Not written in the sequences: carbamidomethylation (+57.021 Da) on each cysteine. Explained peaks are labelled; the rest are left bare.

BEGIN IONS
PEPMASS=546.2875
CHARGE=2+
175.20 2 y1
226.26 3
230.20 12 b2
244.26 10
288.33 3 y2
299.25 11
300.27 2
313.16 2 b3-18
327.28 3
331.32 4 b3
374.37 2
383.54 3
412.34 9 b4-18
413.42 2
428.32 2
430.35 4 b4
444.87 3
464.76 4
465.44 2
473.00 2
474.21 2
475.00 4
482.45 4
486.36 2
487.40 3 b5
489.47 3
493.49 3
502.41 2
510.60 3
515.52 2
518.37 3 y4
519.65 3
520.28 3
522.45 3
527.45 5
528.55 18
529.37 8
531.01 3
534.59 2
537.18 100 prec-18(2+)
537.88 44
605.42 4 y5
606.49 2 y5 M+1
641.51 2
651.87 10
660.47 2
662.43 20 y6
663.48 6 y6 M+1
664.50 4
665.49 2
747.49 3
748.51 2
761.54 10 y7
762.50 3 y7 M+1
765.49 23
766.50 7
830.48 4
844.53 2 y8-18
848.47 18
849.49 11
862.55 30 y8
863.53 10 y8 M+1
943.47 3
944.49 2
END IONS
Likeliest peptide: TQTVGSTEIR
Estimated confidence: secure
Not ruled out: nothing close
Modified residues: none
Calculated mass: 1090.5619 Da
Mass error: -1.3 ppm
Share of listed intensity explained: 47%
Backbone bonds with an ion: 7 of 9
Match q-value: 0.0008
Protein: Ciliogenesis-associated TTC17-interacting protein (CGI_10005459, K1PAC7)

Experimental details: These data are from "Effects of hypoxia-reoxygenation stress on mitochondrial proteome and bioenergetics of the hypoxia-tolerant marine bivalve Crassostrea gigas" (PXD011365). The analysed material came from Magallana gigas. Recorded for this sample: material: gill mitochondria; extract: phosphoprotein-enriched mitochondrial proteins. Enzyme used for proteolysis: trypsin. The fragment scans are low resolution (about ±0.5 m/z).